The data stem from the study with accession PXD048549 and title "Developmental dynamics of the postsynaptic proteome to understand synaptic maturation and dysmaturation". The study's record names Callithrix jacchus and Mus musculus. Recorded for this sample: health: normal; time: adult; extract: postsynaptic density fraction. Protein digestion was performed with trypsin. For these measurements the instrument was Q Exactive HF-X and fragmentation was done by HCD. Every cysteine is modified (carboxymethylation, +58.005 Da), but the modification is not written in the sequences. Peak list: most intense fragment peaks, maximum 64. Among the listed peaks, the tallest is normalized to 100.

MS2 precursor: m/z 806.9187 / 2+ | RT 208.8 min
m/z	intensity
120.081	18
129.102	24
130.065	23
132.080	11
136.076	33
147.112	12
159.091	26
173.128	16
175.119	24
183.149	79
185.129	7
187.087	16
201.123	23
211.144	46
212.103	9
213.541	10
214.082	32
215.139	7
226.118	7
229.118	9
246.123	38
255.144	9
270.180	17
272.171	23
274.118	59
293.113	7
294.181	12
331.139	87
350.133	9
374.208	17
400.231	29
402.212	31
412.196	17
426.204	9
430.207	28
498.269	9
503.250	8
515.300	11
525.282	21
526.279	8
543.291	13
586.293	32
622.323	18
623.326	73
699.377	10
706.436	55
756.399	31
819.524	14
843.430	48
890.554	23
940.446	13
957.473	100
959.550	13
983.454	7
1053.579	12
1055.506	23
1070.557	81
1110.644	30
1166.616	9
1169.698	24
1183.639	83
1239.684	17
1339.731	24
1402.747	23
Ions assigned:
mz,ion
175.12,y1
272.17,y2
400.23,y4
586.29,y6
699.38,y7
756.40,y8
843.43,y9
957.47,y10
1070.56,y11
1183.64,y12
1339.73,y14
274.12,b2
331.14,b3
430.21,b4
543.29,b5
255.14,y2-NH3
940.45,y10-NH3
1166.62,y12-NH3
412.20,b4-H2O
525.28,b5-H2O
246.12,a2
402.21,a4
515.30,a5
226.12,GAP internal
270.18,GVL internal
159.09,W immonium
Putative IDs: {"SWGVLLNSGIGEGAPR": "highly likely, 90%"}
Chemical formula: C71H113N21O22
Monoisotopic mass: 1611.8369 Da
Precursor mass error: -8.7 ppm
Intensity explained: 53%
Backbone bonds with an ion: 12 of 15
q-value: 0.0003
Observed mass: 1611.823 Da
Specificity: one end was not made by the enzyme